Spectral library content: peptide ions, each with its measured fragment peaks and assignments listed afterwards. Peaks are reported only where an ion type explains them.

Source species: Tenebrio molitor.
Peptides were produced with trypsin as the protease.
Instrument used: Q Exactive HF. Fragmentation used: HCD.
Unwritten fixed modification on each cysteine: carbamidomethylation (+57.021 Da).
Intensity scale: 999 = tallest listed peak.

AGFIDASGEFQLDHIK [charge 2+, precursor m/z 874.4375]
110.072 -> 230 <imm H>
120.081 -> 999 <imm F>
129.102 -> 634 <y1-H2O>
130.087 -> 245 <y1-NH3>
147.113 -> 364 <y1>
276.134 -> 375 <b3>
376.188 -> 81 <internal-FID>
397.258 -> 147 <y3>
900.492 -> 123 <y7>
1086.555 -> 193 <y9>
1173.592 -> 236 <y10>
1244.625 -> 140 <y11>
1359.658 -> 285 <y12>
Reliability: 99%

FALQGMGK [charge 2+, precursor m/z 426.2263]
120.081 -> 999 <imm F>
129.102 -> 117 <y1-H2O>
130.087 -> 38 <y1-NH3>
147.113 -> 84 <y1>
157.133 -> 25 <internal-AL-CO>
185.129 -> 17 <internal-AL>
186.087 -> 14 <internal-QG>
186.123 -> 44 <y2-H2O>
187.108 -> 11 <y2-NH3>
191.118 -> 348 <a2>
204.134 -> 129 <y2>
219.113 -> 214 <b2>
242.150 -> 40 <internal-LQ>
299.171 -> 74 <internal-LQG>
313.188 -> 11 <internal-ALQ>
317.128 -> 25 <internal-QGM>
317.172 -> 15 <y6²⁺>
335.175 -> 56 <y3>
370.207 -> 26 <internal-ALQG>
374.150 -> 18 <internal-QGMG>
392.196 -> 233 <y4>
503.228 -> 163 <y5-NH3>
520.255 -> 86 <y5>
633.339 -> 257 <y6>
704.376 -> 171 <y7>
Reliability: 99%

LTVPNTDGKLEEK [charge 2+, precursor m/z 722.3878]
129.102 -> 362 <y1-H2O>
130.086 -> 110 <y1-NH3>
147.113 -> 196 <y1>
187.144 -> 139 <a2>
197.128 -> 536 <b2-H2O>
212.102 -> 215 <internal-PN>
215.139 -> 346 <b2>
258.145 -> 62 <y2-H2O>
276.155 -> 108 <y2>
296.196 -> 273 <b3-H2O>
517.267 -> 64 <y9²⁺>
518.279 -> 81 <y4>
556.781 -> 182 <y10-H2O²⁺>
557.278 -> 244 <y10-NH3²⁺>
565.788 -> 999 <y10²⁺>
613.294 -> 113 <internal-PNTDGK>
615.324 -> 130 <y11²⁺>
703.400 -> 189 <y6>
818.423 -> 91 <y7>
919.471 -> 238 <y8>
1112.549 -> 75 <y10-H2O>
1113.534 -> 89 <y10-NH3>
1130.567 -> 893 <y10>
Reliability: 99%